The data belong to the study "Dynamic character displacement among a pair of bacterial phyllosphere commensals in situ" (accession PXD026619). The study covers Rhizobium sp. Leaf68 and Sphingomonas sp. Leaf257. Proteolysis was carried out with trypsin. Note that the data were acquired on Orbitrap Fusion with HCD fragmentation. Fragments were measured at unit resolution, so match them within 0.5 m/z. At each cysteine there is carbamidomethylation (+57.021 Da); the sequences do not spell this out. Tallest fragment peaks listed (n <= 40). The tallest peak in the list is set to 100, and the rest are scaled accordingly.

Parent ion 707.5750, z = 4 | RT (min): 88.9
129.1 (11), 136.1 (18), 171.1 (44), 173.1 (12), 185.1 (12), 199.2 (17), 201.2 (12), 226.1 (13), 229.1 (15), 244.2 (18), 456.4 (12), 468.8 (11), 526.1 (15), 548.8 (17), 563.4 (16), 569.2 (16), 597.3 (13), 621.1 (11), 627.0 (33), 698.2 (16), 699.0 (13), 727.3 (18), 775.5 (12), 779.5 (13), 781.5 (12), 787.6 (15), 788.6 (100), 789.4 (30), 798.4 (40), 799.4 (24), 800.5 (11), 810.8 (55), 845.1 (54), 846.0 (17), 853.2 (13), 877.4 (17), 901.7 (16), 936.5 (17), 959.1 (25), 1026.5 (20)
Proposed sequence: DPQGDDVAIDILYCGVCHSDLHTAR
Match confidence: 98%
Calculated mass: 2826.2701 Da
Mass error: +0.3 ppm
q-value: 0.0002
Neutral mass: 2826.271 Da
Assignments:
136.1  imm. Y
171.1  b3^2+
185.1  a2
456.4  b9^2+
468.8  y8^2+
526.1  y13^3+
548.8  y9^2+
597.3  y5
627.0  b12^2+
727.3  b7
779.5  b14-18^2+ or y13-18^2+
788.6  b14^2+ or y13^2+
798.4  b8
810.8  y21^3+
845.1  y14^2+
901.7  y15^2+
936.5  y8
959.1  y16^2+
1026.5  b10